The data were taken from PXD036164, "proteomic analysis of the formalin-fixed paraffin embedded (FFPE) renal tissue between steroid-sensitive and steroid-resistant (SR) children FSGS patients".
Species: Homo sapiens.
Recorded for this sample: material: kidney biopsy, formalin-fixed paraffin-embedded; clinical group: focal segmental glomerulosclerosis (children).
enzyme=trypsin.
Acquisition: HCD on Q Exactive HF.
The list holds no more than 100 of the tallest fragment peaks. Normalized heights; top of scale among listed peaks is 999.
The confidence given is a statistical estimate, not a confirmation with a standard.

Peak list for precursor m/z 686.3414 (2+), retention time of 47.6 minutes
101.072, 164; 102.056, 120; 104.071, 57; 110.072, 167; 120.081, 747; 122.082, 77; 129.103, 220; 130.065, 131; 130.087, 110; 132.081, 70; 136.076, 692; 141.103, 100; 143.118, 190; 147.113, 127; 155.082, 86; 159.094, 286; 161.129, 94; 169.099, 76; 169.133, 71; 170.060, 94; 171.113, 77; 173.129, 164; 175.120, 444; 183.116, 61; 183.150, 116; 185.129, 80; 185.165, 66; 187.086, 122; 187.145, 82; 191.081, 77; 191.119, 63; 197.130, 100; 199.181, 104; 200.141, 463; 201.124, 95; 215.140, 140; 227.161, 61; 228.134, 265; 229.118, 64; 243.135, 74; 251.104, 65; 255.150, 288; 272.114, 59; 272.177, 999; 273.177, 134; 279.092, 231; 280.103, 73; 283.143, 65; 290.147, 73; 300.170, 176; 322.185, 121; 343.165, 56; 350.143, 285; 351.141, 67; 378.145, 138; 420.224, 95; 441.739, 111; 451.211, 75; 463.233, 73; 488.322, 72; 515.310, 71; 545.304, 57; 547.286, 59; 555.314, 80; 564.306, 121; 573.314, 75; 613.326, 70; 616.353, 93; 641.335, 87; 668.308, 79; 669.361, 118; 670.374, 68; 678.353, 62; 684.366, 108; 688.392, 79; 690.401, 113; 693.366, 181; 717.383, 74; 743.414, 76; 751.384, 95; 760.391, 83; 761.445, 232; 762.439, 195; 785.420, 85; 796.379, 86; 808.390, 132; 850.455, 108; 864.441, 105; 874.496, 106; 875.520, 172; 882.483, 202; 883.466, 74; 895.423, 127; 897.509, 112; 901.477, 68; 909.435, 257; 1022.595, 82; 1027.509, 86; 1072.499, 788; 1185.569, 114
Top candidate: WIYTDELEFR (high, 99%)
Elemental formula: C65H90N14O19 | Monoisotopic mass: 1370.6507 Da | Matched intensity: 36% | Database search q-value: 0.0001 | Protein: Rabankyrin-5 (ANKFY1, Q9P2R3) | Species: Homo sapiens
Ion assignments:
175.12  y1+ +R
322.19  y2+ +F
564.31  y4+ +LE
693.37  y5+ +E
808.39  y6+ +D
909.44  y7+ +T
1072.50  y8+ +Y
1185.57  y9+ +I
300.17  b2+ +WI
463.23  b3+ +Y
547.29  y4-NH3+
272.18  a2+
102.06  immonium E
120.08  immonium F
136.08  immonium Y
159.09  immonium W